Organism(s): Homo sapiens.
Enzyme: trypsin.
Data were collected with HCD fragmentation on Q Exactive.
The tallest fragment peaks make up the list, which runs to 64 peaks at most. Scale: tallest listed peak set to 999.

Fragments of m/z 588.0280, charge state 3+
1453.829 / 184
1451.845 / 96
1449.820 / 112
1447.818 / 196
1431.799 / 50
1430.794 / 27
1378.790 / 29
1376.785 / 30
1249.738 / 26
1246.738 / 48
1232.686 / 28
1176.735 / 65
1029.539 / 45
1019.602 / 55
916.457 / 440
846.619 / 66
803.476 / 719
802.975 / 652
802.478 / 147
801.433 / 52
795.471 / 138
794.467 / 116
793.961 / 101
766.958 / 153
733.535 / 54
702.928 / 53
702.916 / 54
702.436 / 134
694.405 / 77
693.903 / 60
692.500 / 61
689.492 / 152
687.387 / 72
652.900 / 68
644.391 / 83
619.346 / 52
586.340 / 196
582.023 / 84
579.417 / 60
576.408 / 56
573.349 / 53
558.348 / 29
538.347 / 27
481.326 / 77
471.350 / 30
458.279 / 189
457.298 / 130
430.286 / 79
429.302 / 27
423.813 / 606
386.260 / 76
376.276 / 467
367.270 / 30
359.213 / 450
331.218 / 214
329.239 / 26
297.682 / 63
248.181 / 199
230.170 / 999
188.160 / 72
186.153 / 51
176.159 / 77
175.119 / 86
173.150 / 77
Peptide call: (tmt)-NLETNDK(tmt)IK(tmt)
P(correct): 40%
Other contenders: (tmt)-NLETDNK(tmt)IK(tmt) - 15%; (tmt)-NLETDNIK(tmt)K(tmt) - 15%
Neutral mass: 1761.062 Da
Marked peaks for the leading candidate:
376.28  y1
846.62  y3
423.81  y3(2+)
481.33  y4(2+)
538.35  y5(2+)
1176.74  y6
457.30  b2
586.34  b3
687.39  b4
801.43  b5
916.46  b6
693.90  b8(2+)
471.35  y2-H2O
644.39  y7-H2O(2+)
429.30  a2
558.35  a3
582.02  prec-H2O(3+)
230.17  cleaved tag
694.41  b8(2+) isotope